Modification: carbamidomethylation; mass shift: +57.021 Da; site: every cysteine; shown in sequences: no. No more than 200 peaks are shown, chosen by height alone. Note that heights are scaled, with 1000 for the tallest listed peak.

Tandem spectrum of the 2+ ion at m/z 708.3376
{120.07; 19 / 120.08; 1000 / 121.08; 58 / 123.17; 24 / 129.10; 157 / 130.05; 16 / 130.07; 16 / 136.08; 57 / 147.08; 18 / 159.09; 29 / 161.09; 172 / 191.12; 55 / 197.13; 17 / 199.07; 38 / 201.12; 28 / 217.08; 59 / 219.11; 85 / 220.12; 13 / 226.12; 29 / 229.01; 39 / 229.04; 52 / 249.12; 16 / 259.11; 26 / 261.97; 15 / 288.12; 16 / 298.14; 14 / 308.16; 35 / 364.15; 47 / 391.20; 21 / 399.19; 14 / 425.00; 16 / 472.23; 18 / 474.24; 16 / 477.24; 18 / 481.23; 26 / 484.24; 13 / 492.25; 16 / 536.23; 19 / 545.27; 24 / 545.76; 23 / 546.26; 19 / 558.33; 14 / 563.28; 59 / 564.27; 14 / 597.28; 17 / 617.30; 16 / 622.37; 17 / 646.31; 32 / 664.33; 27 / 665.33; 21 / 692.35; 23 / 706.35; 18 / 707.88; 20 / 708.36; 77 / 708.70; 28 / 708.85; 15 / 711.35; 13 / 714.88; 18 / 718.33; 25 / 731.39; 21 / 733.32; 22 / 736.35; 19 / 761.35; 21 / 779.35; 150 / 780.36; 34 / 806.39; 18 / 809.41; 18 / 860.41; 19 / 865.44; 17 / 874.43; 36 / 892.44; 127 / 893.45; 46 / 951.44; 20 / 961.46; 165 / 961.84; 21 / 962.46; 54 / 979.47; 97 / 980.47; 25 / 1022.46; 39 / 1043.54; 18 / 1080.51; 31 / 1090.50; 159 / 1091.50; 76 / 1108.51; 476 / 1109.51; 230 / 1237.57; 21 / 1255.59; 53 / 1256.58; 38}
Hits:
* KDFTATDLSEFAA	confident, 99%
Elemental formula: C63H94N14O23
Share of listed intensity explained: 75%
Backbone bonds with an ion: 9 of 12
From protein: 3-ketoacyl-CoA thiolase, mitochondrial (ACAA2, P42765)
Measured neutral mass: 1414.661 Da
Identified fragments: 120.08: immonium F, 121.08: immonium F iso1, 161.09: y2, 191.12: internal-FA-28, 199.07: internal-TD-18, 201.12: internal-LS, 217.08: internal-TD, 219.11: internal-FA, 220.12: internal-FA iso1, 226.12: b2-18, 249.12: internal-FT, 288.12: internal-ATD, 308.16: y3, 364.15: internal-DFT, 391.20: b3, 481.23: b9-18^2, 492.25: b4, 545.27: b5-18, 545.76: b10-18^2, 546.26: b10-18^2 iso1, 563.28: b5, 664.33: b6, 665.33: b6 iso1, 761.35: b7-18, 779.35: b7, 780.36: b7 iso1, 874.43: b8-18, 892.44: b8, 961.46: b9-18, 962.46: b9-18 iso1, 979.47: b9, 980.47: b9 iso1, 1080.51: a10, 1090.50: b10-18, 1091.50: b10-18 iso1, 1108.51: b10, 1109.51: b10 iso1, 1237.57: b11-18, 1255.59: b11, 1256.58: b11 iso1

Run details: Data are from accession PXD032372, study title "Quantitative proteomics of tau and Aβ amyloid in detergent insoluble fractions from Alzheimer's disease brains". Material from Homo sapiens was analysed. Sample details: material: frontal cortex; clinical group: Alzheimer's disease. Enzyme: Lys-N. The fragmentation method was HCD, and the measurements were made on Orbitrap Eclipse.